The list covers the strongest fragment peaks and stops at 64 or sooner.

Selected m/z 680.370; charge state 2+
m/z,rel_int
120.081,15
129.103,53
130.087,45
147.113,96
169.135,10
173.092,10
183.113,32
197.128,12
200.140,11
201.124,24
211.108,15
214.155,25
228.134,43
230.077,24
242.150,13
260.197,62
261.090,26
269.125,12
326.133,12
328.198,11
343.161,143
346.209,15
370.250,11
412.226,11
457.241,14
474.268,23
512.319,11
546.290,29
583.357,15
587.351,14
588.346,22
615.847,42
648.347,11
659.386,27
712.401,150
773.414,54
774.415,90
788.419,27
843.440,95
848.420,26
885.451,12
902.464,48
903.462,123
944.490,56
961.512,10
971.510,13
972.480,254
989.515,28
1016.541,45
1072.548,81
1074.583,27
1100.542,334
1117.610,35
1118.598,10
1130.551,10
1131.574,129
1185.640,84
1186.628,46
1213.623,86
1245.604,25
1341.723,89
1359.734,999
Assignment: ERLLAEMEQIK
Estimated confidence: firm, 99%
PTMs: none
Formula: C58H102N16O19S
Intensity explained: 63%
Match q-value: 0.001
Source protein: Gamma-taxilin (LOC113499300, A0A7E5W4D6)
Protein's organism: Trichoplusia ni
Precursor neutral mass: 1358.725 Da
Order not shown by the fragments: none
Interpreted peaks:
mz,ion
147.113,y1+ +K
260.197,y2+ +I
648.347,y5+ +MEQ
848.420,y7+ +AE
961.512,y8+ +L
1074.583,y9+ +L
615.847,y10++ +R
512.319,b4+
583.357,b5+ +A
712.401,b6+ +E
843.440,b7+ +M
972.480,b8+ +E
1100.542,b9+ +Q
1213.623,b10+ +I
129.103,y1-H2O+
130.087,y1-NH3+
269.125,b2-NH3+
944.490,a8+
1072.548,a9+
1359.734,precursor+

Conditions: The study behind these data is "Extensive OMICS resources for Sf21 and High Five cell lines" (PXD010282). The study's record names Spodoptera frugiperda and Trichoplusia ni. The sample: strain: High Five; material: cells; extract: tryptic peptides, high pH reversed-phase prefractionated; method: MaxQuant Andromeda peak list, HCD FTMS. For digestion, trypsin was used. Fragments with a clear isotope pattern were recalculated as singly charged ions.